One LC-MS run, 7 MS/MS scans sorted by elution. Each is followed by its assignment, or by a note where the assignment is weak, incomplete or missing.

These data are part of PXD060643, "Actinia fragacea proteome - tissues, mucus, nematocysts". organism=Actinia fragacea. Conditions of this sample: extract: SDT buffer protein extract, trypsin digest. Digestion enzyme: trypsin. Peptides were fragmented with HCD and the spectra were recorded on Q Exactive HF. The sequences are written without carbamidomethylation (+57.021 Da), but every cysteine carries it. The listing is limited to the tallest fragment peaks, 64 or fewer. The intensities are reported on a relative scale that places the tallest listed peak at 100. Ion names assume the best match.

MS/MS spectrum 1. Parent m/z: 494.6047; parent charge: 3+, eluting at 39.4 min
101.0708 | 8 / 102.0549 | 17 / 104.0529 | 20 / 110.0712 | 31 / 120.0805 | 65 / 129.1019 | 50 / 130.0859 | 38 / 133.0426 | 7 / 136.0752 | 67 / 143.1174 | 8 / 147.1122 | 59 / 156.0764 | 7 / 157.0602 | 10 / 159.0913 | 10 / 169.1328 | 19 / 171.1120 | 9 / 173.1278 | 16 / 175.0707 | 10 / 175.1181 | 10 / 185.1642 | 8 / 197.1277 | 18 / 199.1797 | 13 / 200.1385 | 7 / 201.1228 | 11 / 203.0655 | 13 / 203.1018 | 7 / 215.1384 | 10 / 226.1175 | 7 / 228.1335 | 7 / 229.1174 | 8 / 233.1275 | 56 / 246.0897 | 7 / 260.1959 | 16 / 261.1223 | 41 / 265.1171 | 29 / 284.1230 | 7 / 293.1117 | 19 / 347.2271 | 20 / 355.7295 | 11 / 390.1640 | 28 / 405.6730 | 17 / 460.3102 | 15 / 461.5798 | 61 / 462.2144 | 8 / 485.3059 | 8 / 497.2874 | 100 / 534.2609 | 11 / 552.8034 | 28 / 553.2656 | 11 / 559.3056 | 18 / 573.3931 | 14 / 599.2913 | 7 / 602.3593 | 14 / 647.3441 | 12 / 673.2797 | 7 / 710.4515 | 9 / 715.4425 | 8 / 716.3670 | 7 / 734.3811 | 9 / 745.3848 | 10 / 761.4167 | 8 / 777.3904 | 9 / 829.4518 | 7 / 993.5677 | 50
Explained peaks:
m/z 147.1122: y1
m/z 260.1959: y2
m/z 347.2271: y3
m/z 460.3102: y4
m/z 573.3931: y5
m/z 710.4515: y6
m/z 355.7295: y6^2
m/z 993.5677: y9
m/z 497.2874: y9^2
m/z 461.5798: y12^3
m/z 197.1277: b2
m/z 129.1019: y1-H2O
m/z 130.0859: y1-NH3
m/z 552.8034: y10-H2O^2
m/z 169.1328: a2
m/z 284.1230: internal-EPG
m/z 390.1640: internal-PYE
m/z 534.2609: internal-PGEHL
m/z 647.3441: internal-PGEHLI
m/z 673.2797: internal-PYEPGE
m/z 102.0549: Imm-E
m/z 110.0712: Imm-H
m/z 136.0752: Imm-Y
Candidates:
1) VPYEPGEHLISIK | very high, 99%
Monoisotopic mass: 1480.7926 Da
Precursor mass error: -0.2 ppm
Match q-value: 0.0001
Source protein: Filamin-A-like (LOC116305872, A0A6P8IWE9)
Residues: 1768-1780

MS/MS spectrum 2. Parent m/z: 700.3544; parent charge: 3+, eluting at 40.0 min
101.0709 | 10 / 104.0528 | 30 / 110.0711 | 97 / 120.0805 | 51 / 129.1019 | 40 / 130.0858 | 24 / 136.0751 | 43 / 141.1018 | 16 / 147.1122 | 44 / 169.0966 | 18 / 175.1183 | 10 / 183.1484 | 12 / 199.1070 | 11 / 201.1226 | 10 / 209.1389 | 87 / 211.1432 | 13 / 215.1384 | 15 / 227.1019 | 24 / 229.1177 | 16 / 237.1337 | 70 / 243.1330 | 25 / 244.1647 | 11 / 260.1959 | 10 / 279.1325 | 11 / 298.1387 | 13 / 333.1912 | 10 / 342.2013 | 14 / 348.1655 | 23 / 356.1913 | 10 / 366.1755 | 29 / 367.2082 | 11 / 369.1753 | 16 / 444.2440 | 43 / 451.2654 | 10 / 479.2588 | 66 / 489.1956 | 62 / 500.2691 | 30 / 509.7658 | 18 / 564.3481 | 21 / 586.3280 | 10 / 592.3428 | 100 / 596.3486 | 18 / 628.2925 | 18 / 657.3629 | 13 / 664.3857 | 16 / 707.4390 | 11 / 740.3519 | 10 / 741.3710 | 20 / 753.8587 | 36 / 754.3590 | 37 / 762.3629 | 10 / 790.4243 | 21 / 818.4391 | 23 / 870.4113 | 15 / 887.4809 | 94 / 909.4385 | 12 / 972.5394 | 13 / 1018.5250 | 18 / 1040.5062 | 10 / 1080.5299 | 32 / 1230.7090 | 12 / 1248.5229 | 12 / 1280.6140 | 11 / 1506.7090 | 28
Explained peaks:
m/z 147.1122: y1
m/z 260.1959: y2
m/z 596.3486: y6
m/z 367.2082: y7^2
m/z 790.4243: y8
m/z 887.4809: y9
m/z 444.2440: y9^2
m/z 1018.5250: y10
m/z 509.7658: y10^2
m/z 1280.6140: y12
m/z 1506.7090: y14
m/z 753.8587: y14^2
m/z 237.1337: b2
m/z 366.1755: b3
m/z 479.2588: b4
m/z 592.3428: b5
m/z 818.4391: b7
m/z 1080.5299: b9
m/z 129.1019: y1-H2O
m/z 130.0858: y1-NH3
m/z 348.1655: b3-H2O
m/z 209.1389: a2
m/z 451.2654: a4
m/z 564.3481: a5
m/z 183.1484: internal-IP-CO
m/z 199.1070: internal-PE-CO
m/z 201.1226: internal-VE-CO
m/z 211.1432: internal-IP
m/z 215.1384: internal-EI-CO
m/z 227.1019: internal-PE
m/z 229.1177: internal-VE
m/z 243.1330: internal-EI
m/z 342.2013: internal-VEI
m/z 489.1956: internal-PEFD
m/z 104.0528: Imm-M
m/z 110.0711: Imm-H
m/z 120.0805: Imm-F
m/z 754.3590: y14^2 isotope
Candidates:
1) HVEIIPEFDMPGHGHAAIK selected as M+1 | very high, 99%
Monoisotopic mass: 2097.0466 Da
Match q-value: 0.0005
Source protein: beta-N-acetylhexosaminidase (LOC116300351, A0A6P8IF06)
Residues: 439-457

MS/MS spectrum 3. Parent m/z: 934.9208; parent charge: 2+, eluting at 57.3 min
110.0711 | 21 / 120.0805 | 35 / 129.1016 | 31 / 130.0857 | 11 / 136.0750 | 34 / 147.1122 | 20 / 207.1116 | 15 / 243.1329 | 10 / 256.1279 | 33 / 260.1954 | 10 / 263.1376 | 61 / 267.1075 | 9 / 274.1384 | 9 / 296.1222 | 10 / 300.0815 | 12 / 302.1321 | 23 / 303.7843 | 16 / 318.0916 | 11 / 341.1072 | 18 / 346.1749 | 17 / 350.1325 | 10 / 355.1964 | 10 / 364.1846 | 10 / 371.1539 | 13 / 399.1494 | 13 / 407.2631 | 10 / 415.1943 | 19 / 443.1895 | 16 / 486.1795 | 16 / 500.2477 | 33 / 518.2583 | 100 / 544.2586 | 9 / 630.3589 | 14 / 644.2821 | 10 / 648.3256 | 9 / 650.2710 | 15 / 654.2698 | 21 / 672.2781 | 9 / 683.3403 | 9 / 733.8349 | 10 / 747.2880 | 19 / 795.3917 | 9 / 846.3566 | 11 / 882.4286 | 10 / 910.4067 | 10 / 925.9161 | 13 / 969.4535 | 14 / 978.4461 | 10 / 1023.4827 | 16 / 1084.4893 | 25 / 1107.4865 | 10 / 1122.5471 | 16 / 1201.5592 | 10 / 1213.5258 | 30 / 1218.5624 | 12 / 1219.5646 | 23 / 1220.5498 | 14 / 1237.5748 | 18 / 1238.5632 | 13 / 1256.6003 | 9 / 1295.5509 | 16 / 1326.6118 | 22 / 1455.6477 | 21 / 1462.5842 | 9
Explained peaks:
m/z 147.1122: y1
m/z 260.1954: y2
m/z 407.2631: y3
m/z 910.4067: y7
m/z 1023.4827: y8
m/z 1122.5471: y9
m/z 1237.5748: y10
m/z 683.3403: y11^2
m/z 341.1072: b4
m/z 747.2880: b7
m/z 846.3566: b8
m/z 1462.5842: b13
m/z 129.1016: y1-H2O
m/z 130.0857: y1-NH3
m/z 1219.5646: y10-H2O
m/z 1220.5498: y10-NH3
m/z 925.9161: precursor-H2O^2
m/z 120.0805: Imm-F
m/z 136.0750: Imm-Y
Candidates:
1) AN(-17.03)GDYKDVLNCNDFIK | moderate, 70%
2) other | very low, 30%

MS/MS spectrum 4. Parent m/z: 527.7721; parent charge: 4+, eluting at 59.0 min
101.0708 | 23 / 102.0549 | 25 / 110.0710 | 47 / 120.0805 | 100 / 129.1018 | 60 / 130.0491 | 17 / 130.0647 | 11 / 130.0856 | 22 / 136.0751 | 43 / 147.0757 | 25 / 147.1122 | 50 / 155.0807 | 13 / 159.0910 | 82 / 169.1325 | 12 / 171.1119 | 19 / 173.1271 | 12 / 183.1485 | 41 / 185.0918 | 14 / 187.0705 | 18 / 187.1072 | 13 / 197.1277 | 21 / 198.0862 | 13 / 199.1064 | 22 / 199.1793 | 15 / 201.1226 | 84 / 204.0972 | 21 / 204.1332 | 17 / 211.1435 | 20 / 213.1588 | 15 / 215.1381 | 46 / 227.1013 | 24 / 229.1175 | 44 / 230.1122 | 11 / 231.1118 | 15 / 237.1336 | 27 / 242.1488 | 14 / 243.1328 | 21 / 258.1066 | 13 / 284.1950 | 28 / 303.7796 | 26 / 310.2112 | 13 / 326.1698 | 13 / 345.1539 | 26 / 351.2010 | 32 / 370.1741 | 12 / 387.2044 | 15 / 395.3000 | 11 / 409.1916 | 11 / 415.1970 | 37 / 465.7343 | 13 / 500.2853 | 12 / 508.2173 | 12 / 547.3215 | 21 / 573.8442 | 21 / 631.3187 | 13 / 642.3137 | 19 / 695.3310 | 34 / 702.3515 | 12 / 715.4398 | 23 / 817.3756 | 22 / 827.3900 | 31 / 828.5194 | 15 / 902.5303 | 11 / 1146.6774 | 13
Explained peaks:
m/z 147.1122: y1
m/z 631.3187: y5
m/z 702.3515: y6
m/z 817.3756: y7
m/z 409.1916: y7^2
m/z 465.7343: y8^2
m/z 237.1336: b2
m/z 695.3310: b6
m/z 129.1018: y1-H2O
m/z 130.0856: y1-NH3
m/z 642.3137: y11-NH3^2
m/z 827.3900: y14-H2O^2
m/z 101.0708: Imm-Q
m/z 102.0549: Imm-E
m/z 110.0710: Imm-H
m/z 120.0805: Imm-F
Candidates:
1) VHTVEEIQELLDAHEAFK | high, 90%
Monoisotopic mass: 2107.0586 Da
Precursor mass error: +0.3 ppm
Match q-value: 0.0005
Source protein: Alpha-actinin-1-like (LOC116297027, A0A6P8HXB0)
Residues: 533-550

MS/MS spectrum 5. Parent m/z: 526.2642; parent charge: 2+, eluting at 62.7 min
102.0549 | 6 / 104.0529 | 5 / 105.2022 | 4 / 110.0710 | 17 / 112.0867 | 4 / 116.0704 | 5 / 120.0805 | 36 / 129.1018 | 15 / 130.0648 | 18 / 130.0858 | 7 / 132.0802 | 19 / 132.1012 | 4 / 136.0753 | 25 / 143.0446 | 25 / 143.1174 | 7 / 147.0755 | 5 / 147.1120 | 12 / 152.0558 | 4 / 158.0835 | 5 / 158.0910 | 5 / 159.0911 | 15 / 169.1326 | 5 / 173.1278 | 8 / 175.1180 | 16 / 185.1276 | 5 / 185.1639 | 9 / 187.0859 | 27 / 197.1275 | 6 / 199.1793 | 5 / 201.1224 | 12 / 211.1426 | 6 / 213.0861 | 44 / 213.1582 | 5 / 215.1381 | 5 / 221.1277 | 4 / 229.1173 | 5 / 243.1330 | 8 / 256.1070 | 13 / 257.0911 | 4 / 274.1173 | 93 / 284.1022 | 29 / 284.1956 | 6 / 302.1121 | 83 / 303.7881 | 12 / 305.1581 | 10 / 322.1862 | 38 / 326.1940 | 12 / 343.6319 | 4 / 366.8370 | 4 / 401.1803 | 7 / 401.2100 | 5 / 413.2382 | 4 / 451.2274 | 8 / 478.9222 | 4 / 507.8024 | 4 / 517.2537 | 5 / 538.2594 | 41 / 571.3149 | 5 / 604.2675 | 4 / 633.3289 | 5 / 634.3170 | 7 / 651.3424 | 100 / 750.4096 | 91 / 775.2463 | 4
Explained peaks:
m/z 175.1180: y1
m/z 322.1862: y2
m/z 451.2274: y3
m/z 538.2594: y4
m/z 651.3424: y5
m/z 750.4096: y6
m/z 302.1121: b2
m/z 401.1803: b3
m/z 158.0910: y1-NH3
m/z 305.1581: y2-NH3
m/z 633.3289: y5-H2O
m/z 634.3170: y5-NH3
m/z 284.1022: b2-H2O
m/z 274.1173: a2
m/z 517.2537: precursor-H2O^2
m/z 173.1278: internal-LS-CO
m/z 185.1639: internal-VL-CO
m/z 201.1224: internal-LS
m/z 213.1582: internal-VL
m/z 102.0549: Imm-E
m/z 112.0867: Imm-R-NH3
m/z 120.0805: Imm-F
m/z 159.0911: Imm-W
Candidates:
1) DWVLSEFR | very high, 99%
Monoisotopic mass: 1050.5134 Da
Precursor mass error: +0.4 ppm
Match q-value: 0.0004
Source protein: RNA helicase (LOC116288721, A0A6P8H4Y0)
Residues: 429-436

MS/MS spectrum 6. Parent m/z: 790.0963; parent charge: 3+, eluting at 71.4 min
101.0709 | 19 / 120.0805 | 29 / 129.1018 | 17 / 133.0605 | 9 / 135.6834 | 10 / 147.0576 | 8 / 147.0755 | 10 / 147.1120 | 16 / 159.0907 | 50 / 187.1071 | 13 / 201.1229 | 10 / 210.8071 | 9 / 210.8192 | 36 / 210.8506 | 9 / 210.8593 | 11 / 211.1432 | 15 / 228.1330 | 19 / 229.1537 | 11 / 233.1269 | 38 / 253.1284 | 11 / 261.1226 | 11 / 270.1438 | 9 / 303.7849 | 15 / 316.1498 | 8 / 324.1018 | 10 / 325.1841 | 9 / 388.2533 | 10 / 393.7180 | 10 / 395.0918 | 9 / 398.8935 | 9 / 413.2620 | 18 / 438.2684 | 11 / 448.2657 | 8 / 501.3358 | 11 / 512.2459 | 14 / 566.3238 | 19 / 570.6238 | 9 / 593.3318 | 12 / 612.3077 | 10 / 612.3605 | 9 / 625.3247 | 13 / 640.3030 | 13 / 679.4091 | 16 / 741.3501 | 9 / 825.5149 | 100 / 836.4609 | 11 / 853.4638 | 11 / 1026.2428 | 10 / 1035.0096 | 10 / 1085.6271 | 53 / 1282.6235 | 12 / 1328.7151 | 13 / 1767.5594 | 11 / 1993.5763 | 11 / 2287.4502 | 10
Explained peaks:
m/z 147.1120: y1
m/z 388.2533: y3
m/z 501.3358: y4
m/z 825.5149: y7
m/z 413.2620: y7^2
m/z 1085.6271: y9
m/z 1328.7151: y11
m/z 228.1330: b2
m/z 853.4638: b8
m/z 1282.6235: b11
m/z 129.1018: y1-H2O
m/z 625.3247: b6-H2O
m/z 325.1841: internal-PVQ
m/z 438.2684: internal-PVQI
m/z 512.2459: internal-PLWD
m/z 566.3238: internal-PVQIQ
m/z 640.3030: internal-PLWDQ
m/z 679.4091: internal-PVQIQI
m/z 101.0709: Imm-Q
m/z 159.0907: Imm-W
Candidates:
1) LNQSVTPLWDQPYPVQIQIK selected as M+1 | high, 90%
Monoisotopic mass: 2366.2634 Da
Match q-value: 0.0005
Source protein: tRNA (uracil(54)-C(5))-methyltransferase (LOC116304821, A0A6P8ITD0)
Residues: 316-335

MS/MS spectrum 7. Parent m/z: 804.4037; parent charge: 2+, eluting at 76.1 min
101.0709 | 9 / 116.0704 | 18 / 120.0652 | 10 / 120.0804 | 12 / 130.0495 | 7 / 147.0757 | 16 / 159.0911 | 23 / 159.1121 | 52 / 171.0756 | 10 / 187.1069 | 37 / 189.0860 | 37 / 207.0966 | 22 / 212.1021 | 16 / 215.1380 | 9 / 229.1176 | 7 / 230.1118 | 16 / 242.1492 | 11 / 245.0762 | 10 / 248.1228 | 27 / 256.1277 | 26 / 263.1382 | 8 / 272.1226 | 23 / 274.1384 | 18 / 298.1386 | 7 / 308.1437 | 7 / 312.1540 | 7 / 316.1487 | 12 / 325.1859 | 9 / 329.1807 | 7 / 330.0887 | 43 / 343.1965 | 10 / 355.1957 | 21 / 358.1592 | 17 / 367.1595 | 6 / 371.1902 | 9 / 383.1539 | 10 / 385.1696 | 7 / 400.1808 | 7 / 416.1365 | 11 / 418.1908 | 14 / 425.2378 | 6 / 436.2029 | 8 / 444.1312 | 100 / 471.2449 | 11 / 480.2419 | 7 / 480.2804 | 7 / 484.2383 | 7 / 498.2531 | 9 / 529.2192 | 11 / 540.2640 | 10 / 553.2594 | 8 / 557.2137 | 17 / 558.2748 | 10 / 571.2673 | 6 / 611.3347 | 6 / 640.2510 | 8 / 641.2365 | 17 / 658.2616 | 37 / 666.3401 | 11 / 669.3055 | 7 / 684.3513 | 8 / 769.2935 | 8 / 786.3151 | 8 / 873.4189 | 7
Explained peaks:
m/z 120.0652: y1
m/z 207.0966: y2
m/z 308.1437: y3
m/z 436.2029: y4
m/z 187.1069: b2
m/z 274.1384: b3
m/z 189.0860: y2-H2O
m/z 418.1908: y4-H2O
m/z 256.1277: b3-H2O
m/z 355.1957: b4-H2O
m/z 484.2383: b5-H2O
m/z 571.2673: b6-H2O
m/z 684.3513: b7-H2O
m/z 159.1121: a2
m/z 298.1386: internal-SVE-H2O
m/z 316.1487: internal-SVE
m/z 325.1859: internal-IQT-H2O
m/z 343.1965: internal-IQT
m/z 358.1592: internal-LDE
m/z 371.1902: internal-EIQ
m/z 471.2449: internal-LLDE
m/z 101.0709: Imm-Q
Candidates:
1) SVSVESLLDEIQTST | high, 90%
Monoisotopic mass: 1606.7938 Da
Precursor mass error: -0.6 ppm
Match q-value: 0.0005